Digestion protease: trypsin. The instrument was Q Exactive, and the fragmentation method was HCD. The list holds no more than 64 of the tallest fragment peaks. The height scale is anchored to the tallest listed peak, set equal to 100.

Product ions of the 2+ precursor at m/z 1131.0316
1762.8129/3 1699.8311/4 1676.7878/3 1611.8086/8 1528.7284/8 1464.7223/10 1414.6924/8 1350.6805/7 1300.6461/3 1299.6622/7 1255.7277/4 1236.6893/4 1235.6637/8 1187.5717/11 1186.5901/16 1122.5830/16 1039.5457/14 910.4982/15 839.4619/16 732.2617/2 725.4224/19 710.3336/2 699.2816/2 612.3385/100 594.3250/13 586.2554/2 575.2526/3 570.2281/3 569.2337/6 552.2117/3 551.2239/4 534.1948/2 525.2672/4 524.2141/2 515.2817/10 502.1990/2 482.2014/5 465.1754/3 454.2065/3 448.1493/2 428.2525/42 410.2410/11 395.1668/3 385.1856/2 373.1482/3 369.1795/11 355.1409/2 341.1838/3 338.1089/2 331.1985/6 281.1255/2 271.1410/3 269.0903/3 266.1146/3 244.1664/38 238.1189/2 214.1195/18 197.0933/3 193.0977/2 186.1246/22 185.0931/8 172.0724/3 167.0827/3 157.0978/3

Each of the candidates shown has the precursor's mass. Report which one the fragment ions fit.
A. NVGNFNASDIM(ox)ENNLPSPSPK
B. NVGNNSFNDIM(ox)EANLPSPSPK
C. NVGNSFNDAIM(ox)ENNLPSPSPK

NVGNNSFNDIM(ox)EANLPSPSPK, option B. Looking at matched b and y ions, we get 10 for A, 18 for B and 11 for C.

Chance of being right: 99%
Peak labels: y2 244.1664; y3 331.1985; y4 428.2525; y5 515.2817; y6 612.3385; y7 725.4224; y8 839.4619; y9 910.4982; y10 1039.5457; y11 1186.5901; y12 1299.6622; y13 1414.6924; y14 1528.7284; y16 1762.8129; b2 214.1195; b3 271.1410; b4 385.1856; b6 586.2554; y4-H2O 410.2410; y6-H2O 594.3250; y11-CH4SO 1122.5830; y12-CH4SO 1235.6637; y15-CH4SO 1611.8086; b2-NH3 197.0933; b5-NH3 482.2014; b6-NH3 569.2337; a2 186.1246; internal VG 157.0978; internal PS-H2O 167.0827; internal GN 172.0724; internal PS 185.0931; internal PSPS 369.1795; internal GNNS 373.1482